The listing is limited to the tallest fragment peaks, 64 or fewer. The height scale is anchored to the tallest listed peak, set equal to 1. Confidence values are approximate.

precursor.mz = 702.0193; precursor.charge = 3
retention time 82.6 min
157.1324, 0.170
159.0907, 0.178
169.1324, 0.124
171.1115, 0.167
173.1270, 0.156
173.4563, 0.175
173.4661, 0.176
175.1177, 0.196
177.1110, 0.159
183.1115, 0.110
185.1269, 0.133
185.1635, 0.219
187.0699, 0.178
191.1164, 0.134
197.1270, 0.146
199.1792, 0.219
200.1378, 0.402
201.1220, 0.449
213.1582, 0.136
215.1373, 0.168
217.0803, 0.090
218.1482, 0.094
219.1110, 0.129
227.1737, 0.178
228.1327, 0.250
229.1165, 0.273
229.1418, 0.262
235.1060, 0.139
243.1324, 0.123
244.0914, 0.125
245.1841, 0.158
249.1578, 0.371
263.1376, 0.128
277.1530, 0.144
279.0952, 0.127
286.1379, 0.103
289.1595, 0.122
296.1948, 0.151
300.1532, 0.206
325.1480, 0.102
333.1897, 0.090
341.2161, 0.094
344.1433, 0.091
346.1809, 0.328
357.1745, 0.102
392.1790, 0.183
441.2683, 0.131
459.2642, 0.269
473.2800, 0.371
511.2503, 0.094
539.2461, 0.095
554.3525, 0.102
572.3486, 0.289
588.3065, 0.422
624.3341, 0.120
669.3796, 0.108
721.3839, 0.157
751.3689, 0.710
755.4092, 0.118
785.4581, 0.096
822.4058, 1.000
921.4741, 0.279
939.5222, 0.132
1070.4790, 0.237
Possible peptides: {"LYDFITMGELVAYDALNR": "99%"}
Mods: none
Calculated mass: 2103.0347 Da
Error: +0.7 ppm
Backbone bonds with an ion: 11 of 17
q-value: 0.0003
Neutral mass: 2103.036 Da
Residues the ladder does not order: L1-Y2, I5-E9, A15-L16
Annotation:
mz,ion
175.1177,y_1
249.1578,a_2
277.1530,b_2
289.1595,y_2
300.1532,GEL internal
392.1790,b_3
473.2800,y_4
511.2503,a_4
539.2461,b_4
588.3065,y_5
751.3689,y_6
822.4058,y_7
921.4741,y_8
1070.4790,b_9

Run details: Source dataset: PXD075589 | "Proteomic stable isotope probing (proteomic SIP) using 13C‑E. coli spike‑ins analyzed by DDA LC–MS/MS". Conditions of this sample: organism: mouse gut microbiome with Escherichia coli spike-in; material: feces peptides spiked with E. coli peptides; treatment: 13C-labeled E. coli peptide spike-in; dose: 50 atom% 13C. Proteins were digested with trypsin. Which instrument and fragmentation? Orbitrap Fusion and HCD.